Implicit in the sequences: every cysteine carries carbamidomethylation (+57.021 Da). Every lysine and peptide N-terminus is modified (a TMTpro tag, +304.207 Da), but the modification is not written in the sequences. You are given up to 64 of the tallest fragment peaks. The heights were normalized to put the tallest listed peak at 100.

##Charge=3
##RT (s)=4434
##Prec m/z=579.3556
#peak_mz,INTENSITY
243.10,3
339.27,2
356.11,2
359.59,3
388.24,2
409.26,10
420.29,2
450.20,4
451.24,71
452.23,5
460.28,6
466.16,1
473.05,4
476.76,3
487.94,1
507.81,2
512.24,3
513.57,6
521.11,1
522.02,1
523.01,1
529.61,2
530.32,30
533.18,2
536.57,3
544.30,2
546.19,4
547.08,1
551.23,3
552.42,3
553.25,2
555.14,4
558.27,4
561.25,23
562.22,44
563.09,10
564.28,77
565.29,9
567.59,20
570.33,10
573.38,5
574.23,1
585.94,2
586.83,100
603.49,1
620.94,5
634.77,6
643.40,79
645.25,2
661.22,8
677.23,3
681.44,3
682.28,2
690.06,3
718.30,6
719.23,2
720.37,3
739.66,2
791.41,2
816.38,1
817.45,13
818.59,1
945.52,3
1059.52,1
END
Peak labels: y(1) +K at 451.24, y(2) +L at 564.28, y(4) +NL at 791.41, y(5)²⁺ +Q at 460.28, b(3) +DLQ at 661.22, b(4) +G at 718.30, b(5) +V at 817.45, b(5)²⁺ at 409.26, b(6) +Q at 945.52, b(7) +N at 1059.52, b(7)²⁺ at 530.32, b(8)²⁺ +L at 586.83, b(9)²⁺ +L at 643.40, y(1) isotope at 452.23, y(2) isotope at 565.29, b(4) isotope at 719.23, b(5) isotope at 818.59
Assignment: DLQGVQNLLK
Posterior probability: 99%
Mods: only the fixed ones
Molecular formula: C65[13C]14H136N16[15N]4O22
Precursor mass error: -2.3 ppm
Explained intensity: 66%
Protein match: Spectrin alpha chain, erythrocytic 1 (SPTA1, P02549)
Protein positions: 1744-1753
Protein's organism: Homo sapiens
Neutral mass: 1735.045 Da
Stretches of unproven order: D1-Q3

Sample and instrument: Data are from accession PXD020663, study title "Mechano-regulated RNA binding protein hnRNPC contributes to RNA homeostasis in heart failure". In terms of species, the sample is from Homo sapiens. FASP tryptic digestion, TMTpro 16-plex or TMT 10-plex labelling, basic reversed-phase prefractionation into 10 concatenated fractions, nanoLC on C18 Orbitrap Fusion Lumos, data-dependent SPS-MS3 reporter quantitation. Enzymatic digestion was performed using trypsin. Precursors were fragmented using CID; instrument: Orbitrap Fusion Lumos. Fragment m/z values are accurate only to about 0.5.